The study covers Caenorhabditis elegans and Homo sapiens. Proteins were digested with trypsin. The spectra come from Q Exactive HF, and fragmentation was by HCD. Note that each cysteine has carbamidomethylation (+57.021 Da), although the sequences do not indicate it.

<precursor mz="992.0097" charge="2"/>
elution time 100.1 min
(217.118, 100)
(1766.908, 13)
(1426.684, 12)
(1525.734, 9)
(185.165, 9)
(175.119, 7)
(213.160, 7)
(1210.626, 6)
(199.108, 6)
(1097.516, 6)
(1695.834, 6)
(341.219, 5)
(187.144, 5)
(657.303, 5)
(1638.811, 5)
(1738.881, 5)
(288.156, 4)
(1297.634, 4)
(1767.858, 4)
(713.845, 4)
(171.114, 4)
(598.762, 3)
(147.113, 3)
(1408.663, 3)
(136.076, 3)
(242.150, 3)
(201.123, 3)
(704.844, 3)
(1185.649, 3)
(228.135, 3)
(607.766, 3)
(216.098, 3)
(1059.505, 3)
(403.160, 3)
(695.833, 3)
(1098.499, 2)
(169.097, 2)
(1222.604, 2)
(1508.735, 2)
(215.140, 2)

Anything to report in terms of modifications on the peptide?
No reportable modification.

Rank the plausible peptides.
IVQSTTNSEHLSEVLGAPT
Confidence: 99%
Next best: nothing close

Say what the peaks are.
y2: 217.118
b17: 1766.908
b13: 1426.684
b14: 1525.734
a2: 185.165
b2: 213.160
b11: 1210.626
y2-H2O: 199.108
b10: 1097.516
b16: 1695.834
b3: 341.219
b15: 1638.811
y3: 288.156
b12: 1297.634
b13++: 713.845
int. LG: 171.114
b13-H2O: 1408.663
int. LGA: 242.150
int. LS: 201.123
b13-H2O++: 704.844
int. VQ: 228.135
int. QS: 216.098
int. AP: 169.097
b14-NH3: 1508.735

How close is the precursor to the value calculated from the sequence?
Since the calculated m/z is 992.0051, the error works out to +4.6 ppm.

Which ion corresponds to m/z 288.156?
The ion y3 accounts for m/z 288.156: the last 3 residues (APT), charge 1+.